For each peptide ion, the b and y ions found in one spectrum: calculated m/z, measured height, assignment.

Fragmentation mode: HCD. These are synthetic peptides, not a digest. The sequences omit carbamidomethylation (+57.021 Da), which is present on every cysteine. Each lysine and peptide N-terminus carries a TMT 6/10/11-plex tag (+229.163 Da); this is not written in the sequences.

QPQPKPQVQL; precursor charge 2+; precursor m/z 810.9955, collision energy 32
260.1605	1	y2
358.2288	100	b1
359.2289	17	y3
519.3290	16	b5^2
519.8291	11	y7^2
583.3401	18	b3
584.3402	14	y5
631.8847	16	b7^2
632.3848	22	y9^2
681.4189	31	b8^2
745.4482	29	b9^2
941.5981	2	y6
1037.6508	9	b5
1038.6509	28	y7
1134.7035	1	b6
1166.7095	1	y8
1263.7622	36	y9

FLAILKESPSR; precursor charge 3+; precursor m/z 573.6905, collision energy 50
175.1190	70	y1
262.1510	6	y2
359.2037	24	y3
377.2386	90	b1
446.2358	44	y4
490.3227	77	b2
523.3138	1	y7^2
561.3598	100	b3
572.8965	6	b6^2
575.2784	8	y5
579.8558	1	y8^2
615.3744	1	y9^2
637.4178	3	b7^2
671.9164	1	y10^2
674.4438	35	b4
787.5280	10	b5
932.5363	3	y6
1045.6204	5	y7
1158.7043	3	y8
1229.7415	3	y9
1342.8256	1	y10

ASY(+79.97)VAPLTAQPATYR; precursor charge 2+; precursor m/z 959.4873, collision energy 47
175.1190	67	y1
301.2073	99	b1
338.1823	22	y2
388.2393	100	b2
439.2299	9	y3
510.2671	4	y4
607.3198	29	y5
631.2690	45	b3
730.3374	37	b4
735.3784	5	y6
801.3745	46	b5
806.4155	7	y7
898.4273	2	b6
907.4632	4	y8
1011.5114	3	b7
1020.5472	2	y9
1117.6000	10	y10
1188.6372	5	y11
1287.7056	2	y12

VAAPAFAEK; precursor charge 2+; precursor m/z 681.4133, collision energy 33
329.2386	62	b1
376.2757	85	y1
400.2757	65	b2
471.3128	100	b3
505.3183	19	y2
576.3555	16	y3
639.4027	9	b5
723.4238	17	y4
786.4711	13	b6
794.4610	8	y5
857.5082	13	b7
891.5137	93	y6
962.5508	27	y7
986.5508	14	b8
1033.5880	52	y8

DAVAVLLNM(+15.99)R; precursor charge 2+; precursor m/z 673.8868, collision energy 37
175.1190	29	y1
322.1544	1	y2
345.1971	43	b1
416.2343	39	b2
436.1973	1	y3
515.3027	43	b3
586.3398	73	b4
662.3654	2	y5
685.4082	100	b5
761.4338	2	y6
798.4922	66	b6
832.4709	4	y7
911.5764	24	b7
931.5394	2	y8
1002.5765	3	y9
1025.6193	9	b8
1172.6547	2	b9

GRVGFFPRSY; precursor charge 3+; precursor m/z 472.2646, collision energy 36
182.0812	27	y1
222.1500	25	b2^2
261.6372	3	y4^2
269.1132	14	y2
287.1917	5	b1
300.1950	6	b4^2
373.7292	26	b5^2
425.2143	7	y3
447.2634	61	b6^2
495.7898	10	b7^2
522.2671	100	y4
669.3355	42	y5
746.4510	6	b5
816.4039	18	y6
873.4254	36	y7
893.5195	3	b6
972.4938	15	y8